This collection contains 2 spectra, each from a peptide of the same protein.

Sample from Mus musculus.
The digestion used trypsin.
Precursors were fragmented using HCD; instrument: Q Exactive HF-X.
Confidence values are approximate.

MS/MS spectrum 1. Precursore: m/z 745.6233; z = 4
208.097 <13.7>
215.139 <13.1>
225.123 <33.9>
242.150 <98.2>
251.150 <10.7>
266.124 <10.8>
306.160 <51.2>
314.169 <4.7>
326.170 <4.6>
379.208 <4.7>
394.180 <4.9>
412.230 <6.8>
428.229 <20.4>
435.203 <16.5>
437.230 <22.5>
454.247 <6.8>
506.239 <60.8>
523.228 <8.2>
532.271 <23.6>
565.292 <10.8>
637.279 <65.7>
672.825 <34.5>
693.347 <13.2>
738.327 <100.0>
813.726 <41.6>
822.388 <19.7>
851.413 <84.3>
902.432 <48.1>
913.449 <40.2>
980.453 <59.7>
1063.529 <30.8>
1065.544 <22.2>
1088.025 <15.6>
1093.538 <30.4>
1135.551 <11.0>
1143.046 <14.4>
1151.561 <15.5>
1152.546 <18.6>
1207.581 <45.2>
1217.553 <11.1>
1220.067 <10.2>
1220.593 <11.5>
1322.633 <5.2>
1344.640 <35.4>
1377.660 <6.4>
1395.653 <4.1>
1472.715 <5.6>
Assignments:
y(2) +MR	306.160
y(3) +E	435.203
y(4) +A	506.239
y(5) +M	637.279
y(6) +T	738.327
y(7) +L	851.413
y(8) +E	980.453
y(9) +L	1093.538
y(10) +N	1207.581
y(11) +H	1344.640
y(11)²⁺	672.825
y(15)²⁺	902.432
y(19)²⁺	1151.561
y(20)³⁺ +H	813.726
y(22)³⁺ +WL	913.449
b(2) +LQ	242.150
b(3) +W	428.229
b(8)	1063.529
b(8)²⁺	532.271
y(19)-NH3²⁺	1143.046
b(2)-NH3	225.123
int LT	215.139
int LH	251.150
int HQ	266.124
int ELA	314.169
int LHQ	379.208
int WLH	437.230
int HQQE	523.228
int QWLH	565.292
Candidate sequences:
1. LQWLHQQELAEMKHNLELTMAEMR [0.99]

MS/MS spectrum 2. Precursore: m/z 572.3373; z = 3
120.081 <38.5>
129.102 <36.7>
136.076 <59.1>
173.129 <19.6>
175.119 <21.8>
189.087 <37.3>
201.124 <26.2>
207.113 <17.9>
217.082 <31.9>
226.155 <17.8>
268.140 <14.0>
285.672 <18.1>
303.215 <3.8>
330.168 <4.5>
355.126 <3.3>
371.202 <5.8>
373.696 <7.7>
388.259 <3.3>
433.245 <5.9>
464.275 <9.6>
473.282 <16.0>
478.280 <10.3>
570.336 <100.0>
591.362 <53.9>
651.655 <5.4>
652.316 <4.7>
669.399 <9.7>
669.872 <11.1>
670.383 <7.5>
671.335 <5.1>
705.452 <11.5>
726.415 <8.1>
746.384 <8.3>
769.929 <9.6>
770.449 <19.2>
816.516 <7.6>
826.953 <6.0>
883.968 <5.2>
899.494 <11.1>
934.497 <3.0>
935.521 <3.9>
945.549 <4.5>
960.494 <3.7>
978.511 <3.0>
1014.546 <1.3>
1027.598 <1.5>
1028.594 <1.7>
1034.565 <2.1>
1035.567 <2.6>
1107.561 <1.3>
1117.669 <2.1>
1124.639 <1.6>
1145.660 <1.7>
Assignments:
y(1) +R	175.119
y(4) +AVQ	473.282
y(5) +P	570.336
y(5)²⁺	285.672
y(6) +V	669.399
y(7) +T	770.449
y(8) +E	899.494
y(9) +K	1027.598
y(10) +P	1124.639
b(2) +(-17.03)-QR	268.140
b(4) +PL	478.280
b(5) +L	591.362
b(7) +PK	816.516
b(8) +E	945.549
b(10) +TV	1145.660
b(8)-H2O²⁺	464.275
b(9)-H2O	1028.594
a(10)	1117.669
int TV-CO	173.129
int TV	201.124
int PK	226.155
int ETV	330.168
Candidate sequences:
1. (-17.03)-QRPLLPKETVPAVQR [0.99]

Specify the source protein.
Protein kinase C binding protein 1 (Zmynd8, Q80Y82).

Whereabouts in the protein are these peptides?
QRPLLPKETVPAVQR (832-846), LQWLHQQELAEMKHNLELTMAEMR (1006-1029).

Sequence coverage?
3% of the protein: 39 of 1255 residues.